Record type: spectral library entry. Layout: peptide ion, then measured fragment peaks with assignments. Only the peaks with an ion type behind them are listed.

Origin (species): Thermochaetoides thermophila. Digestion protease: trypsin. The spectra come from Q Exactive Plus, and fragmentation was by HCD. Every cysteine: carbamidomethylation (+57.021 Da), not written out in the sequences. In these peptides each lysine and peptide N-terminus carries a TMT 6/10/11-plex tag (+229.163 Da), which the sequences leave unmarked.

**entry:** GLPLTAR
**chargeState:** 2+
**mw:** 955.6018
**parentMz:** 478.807
| m/z | intensidad | asignación |
| ----- | ----- | ----- |
| 112.09 | 0.11 | immonium R-NH3 |
| 158.09 | 0.23 | y1-NH3 |
| 175.12 | 1.00 | y1 |
| 229.13 | 0.13 | y2-NH3 |
| 230.17 | 0.85 | intact tag |
| 287.19 | 0.22 | b1 |
| 312.19 | 0.08 | int PLT |
| 330.18 | 0.09 | y3-NH3 |
| 372.28 | 0.26 | a2 |
| 400.27 | 0.77 | b2 |
| 469.80 | 0.14 | prec-H2O++ |
| 540.31 | 0.09 | y5-NH3 |
| 557.34 | 0.35 | y5 |
| 582.42 | 0.13 | a4 |
| 610.41 | 0.53 | b4 |
| 693.45 | 0.15 | b5-H2O |
| 711.46 | 0.40 | b5 |
| 782.49 | 0.11 | b6 |
END
P(correct): 0.95

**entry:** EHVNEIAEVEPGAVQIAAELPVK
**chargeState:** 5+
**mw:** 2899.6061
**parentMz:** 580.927
| m/z | intensidad | asignación |
| ----- | ----- | ----- |
| 101.07 | 0.05 | immonium Q |
| 102.05 | 0.07 | immonium E |
| 226.12 | 0.08 | int PGA |
| 228.13 | 0.06 | int GAV |
| 230.17 | 0.14 | intact tag |
| 286.70 | 0.20 | y3++ |
| 325.19 | 0.06 | int PGAV |
| 355.19 | 0.06 | b4++ |
| 359.21 | 0.06 | b1 |
| 376.27 | 1.00 | y1 |
| 419.72 | 0.36 | b5++ |
| 453.24 | 0.08 | int PGAVQ |
| 475.34 | 0.21 | y2 |
| 476.26 | 0.17 | b6++ |
| 511.78 | 0.24 | b7++ |
| 572.40 | 0.69 | y3 |
| 576.30 | 0.42 | b8++ |
| 590.37 | 0.11 | y9-H2O++ |
| 625.83 | 0.08 | b9++ |
| 685.48 | 0.06 | y4 |
| 690.35 | 0.16 | b10++ |
| 838.43 | 0.10 | b5 |
| 951.51 | 0.06 | b6 |
END
P(correct): 0.99

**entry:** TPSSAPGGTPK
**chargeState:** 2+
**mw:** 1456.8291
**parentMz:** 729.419
| m/z | intensidad | asignación |
| ----- | ----- | ----- |
| 230.17 | 0.45 | intact tag |
| 303.22 | 0.22 | a1 |
| 331.22 | 0.84 | b1 |
| 343.16 | 0.05 | int PSSA |
| 376.27 | 0.07 | y1 |
| 393.24 | 0.07 | y6++ |
| 473.33 | 0.69 | y2 |
| 515.30 | 0.05 | b3 |
| 564.32 | 0.12 | y10++ |
| 602.33 | 0.23 | b4 |
| 631.40 | 0.05 | y4 |
| 645.37 | 0.15 | a5 |
| 655.36 | 0.06 | b5-H2O |
| 673.37 | 0.46 | b5 |
| 688.42 | 0.06 | y5 |
| 720.42 | 0.44 | prec-H2O++ |
| 767.46 | 0.08 | y6-H2O |
| 785.47 | 1.00 | y6 |
| 827.44 | 0.04 | b7 |
| 856.51 | 0.16 | y7 |
| 884.46 | 0.04 | b8 |
| 943.54 | 0.08 | y8 |
| 957.51 | 0.10 | a9 |
| 985.51 | 0.28 | b9 |
| 1030.57 | 0.08 | y9 |
| 1109.61 | 0.07 | y10-H2O |
| 1127.62 | 0.94 | y10 |
END
P(correct): 0.99

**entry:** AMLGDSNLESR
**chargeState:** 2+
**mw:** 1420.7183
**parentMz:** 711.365
| m/z | intensidad | asignación |
| ----- | ----- | ----- |
| 112.09 | 0.05 | immonium R-NH3 |
| 158.09 | 0.09 | y1-NH3 |
| 175.12 | 0.25 | y1 |
| 230.17 | 0.60 | intact tag |
| 245.12 | 0.14 | y2-NH3 |
| 262.15 | 0.66 | y2 |
| 273.21 | 0.18 | a1 |
| 301.21 | 0.38 | b1 |
| 374.17 | 0.04 | y3-NH3 |
| 391.19 | 0.03 | y3 |
| 404.25 | 0.09 | a2 |
| 432.25 | 0.40 | b2 |
| 517.34 | 0.07 | a3 |
| 545.33 | 0.22 | b3 |
| 601.29 | 0.04 | y5-NH3 |
| 602.35 | 0.10 | b4 |
| 618.32 | 0.05 | y5 |
| 687.34 | 0.05 | y6-H2O |
| 702.36 | 0.24 | prec-H2O++ |
| 705.35 | 1.00 | y6 |
| 717.38 | 0.79 | b5 |
| 786.40 | 0.03 | b6-H2O |
| 803.36 | 0.04 | y7-NH3 |
| 804.41 | 0.16 | b6 |
| 820.37 | 0.05 | y7 |
| 877.40 | 0.35 | y8 |
| 890.46 | 0.06 | a7 |
| 918.45 | 0.51 | b7 |
| 990.48 | 0.24 | y9 |
| 1003.54 | 0.05 | a8 |
| 1031.54 | 0.18 | b8 |
| 1121.52 | 0.34 | y10 |
| 1132.59 | 0.05 | a9 |
| 1160.58 | 0.35 | b9 |
END
P(correct): 0.99